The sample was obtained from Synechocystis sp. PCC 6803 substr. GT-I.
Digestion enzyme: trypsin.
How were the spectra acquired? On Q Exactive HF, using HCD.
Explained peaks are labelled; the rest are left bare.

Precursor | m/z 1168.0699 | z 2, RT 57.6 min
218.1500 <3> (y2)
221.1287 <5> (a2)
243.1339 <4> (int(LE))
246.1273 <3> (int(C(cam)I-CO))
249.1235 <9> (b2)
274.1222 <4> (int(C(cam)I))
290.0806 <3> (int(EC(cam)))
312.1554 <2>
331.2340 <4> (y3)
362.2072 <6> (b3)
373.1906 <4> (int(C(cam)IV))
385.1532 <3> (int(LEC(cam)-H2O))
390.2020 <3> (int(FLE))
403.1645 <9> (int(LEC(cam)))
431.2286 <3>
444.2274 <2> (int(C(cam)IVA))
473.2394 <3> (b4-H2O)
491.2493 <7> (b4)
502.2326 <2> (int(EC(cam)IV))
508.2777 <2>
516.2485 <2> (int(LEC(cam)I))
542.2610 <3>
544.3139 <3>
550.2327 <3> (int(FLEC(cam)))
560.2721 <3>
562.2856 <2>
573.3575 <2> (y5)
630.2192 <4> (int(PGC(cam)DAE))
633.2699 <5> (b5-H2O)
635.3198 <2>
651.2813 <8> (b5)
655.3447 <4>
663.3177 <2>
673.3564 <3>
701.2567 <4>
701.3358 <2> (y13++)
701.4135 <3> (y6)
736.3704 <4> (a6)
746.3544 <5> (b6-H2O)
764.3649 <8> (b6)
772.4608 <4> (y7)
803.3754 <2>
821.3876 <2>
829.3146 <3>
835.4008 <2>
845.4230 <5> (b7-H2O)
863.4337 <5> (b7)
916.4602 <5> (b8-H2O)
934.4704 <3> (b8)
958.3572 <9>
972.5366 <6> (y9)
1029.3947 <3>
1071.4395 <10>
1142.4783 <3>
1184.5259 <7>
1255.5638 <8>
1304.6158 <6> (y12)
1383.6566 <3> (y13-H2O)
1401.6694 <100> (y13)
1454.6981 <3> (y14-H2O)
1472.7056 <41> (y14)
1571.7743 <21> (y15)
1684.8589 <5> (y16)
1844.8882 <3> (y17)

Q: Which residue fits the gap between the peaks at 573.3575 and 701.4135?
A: The gap equals 128.0560 and corresponds to glutamine (Q), which has a residue mass of 128.0586.

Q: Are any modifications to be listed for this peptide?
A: Yes. Modification entry: carbamidomethylation on C5 and carbamidomethylation on C11.

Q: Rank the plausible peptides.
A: TFLEC(cam)IVAPGC(cam)DAEAQEILAK
Certainty: 0.99

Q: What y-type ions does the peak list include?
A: y2, y3, y5, y6, y7, y9, y12, y13, y14, y15, y16 and y17.